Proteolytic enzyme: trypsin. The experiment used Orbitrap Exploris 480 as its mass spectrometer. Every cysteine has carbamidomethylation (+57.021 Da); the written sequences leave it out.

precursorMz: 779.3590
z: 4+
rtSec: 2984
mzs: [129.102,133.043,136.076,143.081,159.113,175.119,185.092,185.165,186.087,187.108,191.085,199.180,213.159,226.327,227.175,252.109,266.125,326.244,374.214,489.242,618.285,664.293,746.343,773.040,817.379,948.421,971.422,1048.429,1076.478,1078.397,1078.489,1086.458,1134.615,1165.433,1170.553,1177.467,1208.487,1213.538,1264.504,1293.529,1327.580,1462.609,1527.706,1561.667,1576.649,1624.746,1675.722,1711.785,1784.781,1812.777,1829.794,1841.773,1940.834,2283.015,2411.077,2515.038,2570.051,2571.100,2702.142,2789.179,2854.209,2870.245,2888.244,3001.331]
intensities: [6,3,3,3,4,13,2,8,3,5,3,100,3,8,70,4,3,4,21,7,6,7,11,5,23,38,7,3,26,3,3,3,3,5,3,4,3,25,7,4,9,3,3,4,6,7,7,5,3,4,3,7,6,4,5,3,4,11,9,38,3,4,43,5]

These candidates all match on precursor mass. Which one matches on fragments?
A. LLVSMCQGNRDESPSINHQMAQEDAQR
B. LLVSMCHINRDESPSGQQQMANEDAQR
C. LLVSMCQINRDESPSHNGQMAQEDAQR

A, that is, LLVSMCQGNRDESPSINHQMAQEDAQR. Compare the matched b and y ions: 23 for A, 13 for B and 18 for C.

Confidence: 99%
Interpreted peaks:
133.043: imm(C(cam))
159.113: internal-VS-28
175.119: y1
185.092: internal-SP
185.165: internal-LV-28
186.087: internal-QG
187.108: internal-VS
199.180: a2
213.159: internal-LV
227.175: b2
252.109: internal-NH
266.125: internal-HQ
326.244: b3
374.214: y3
489.242: y4
618.285: y5
664.293: y11(2+)
746.343: y6
817.379: y7
948.421: y8
1076.478: y9
1213.538: y10
1327.580: y11
1527.706: y13
1624.746: y14
1711.785: y15
2283.015: y20
2411.077: y21
2571.100: y22
2702.142: y23
2789.179: y24
2870.245: y25-18
2888.244: y25
3001.331: y26